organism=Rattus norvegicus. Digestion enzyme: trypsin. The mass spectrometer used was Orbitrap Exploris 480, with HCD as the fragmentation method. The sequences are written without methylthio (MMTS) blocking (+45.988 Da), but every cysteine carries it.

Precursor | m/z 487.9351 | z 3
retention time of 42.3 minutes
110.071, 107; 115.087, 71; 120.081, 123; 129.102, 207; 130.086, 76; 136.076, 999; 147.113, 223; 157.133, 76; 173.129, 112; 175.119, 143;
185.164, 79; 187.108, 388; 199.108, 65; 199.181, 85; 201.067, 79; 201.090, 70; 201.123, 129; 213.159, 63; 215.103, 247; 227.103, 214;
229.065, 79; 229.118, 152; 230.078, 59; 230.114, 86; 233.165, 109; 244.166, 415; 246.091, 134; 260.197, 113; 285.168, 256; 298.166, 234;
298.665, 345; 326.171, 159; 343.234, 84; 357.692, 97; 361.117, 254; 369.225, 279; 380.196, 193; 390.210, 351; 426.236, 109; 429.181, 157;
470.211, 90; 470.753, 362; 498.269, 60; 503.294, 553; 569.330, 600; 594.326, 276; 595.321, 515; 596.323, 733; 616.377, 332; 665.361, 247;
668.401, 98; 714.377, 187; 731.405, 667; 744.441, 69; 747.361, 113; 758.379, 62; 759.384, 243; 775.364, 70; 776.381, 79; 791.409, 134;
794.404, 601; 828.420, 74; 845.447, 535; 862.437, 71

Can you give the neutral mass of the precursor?
Neutral mass = 3 × (m/z − 1.00728) = 1460.783 Da.

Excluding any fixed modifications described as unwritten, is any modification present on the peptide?
No, none.

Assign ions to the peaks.
147.113	y1
244.166	y2
343.234	y3
569.330	y5
285.168	y5^2
668.401	y6
426.236	b4
594.326	b6
665.361	b7
794.404	b8
129.102	y1-H2O
130.086	y1-NH3
731.405	prec^2
326.171	EVP internal

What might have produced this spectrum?
KPEAPAAEVPEVPK
Confidence: very strong

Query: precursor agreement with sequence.
We calculate m/z 487.9364, so the error is -2.7 ppm.

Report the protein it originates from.
Titin (Ttn, A0A8I5ZUN3), residues 10456 to 10469.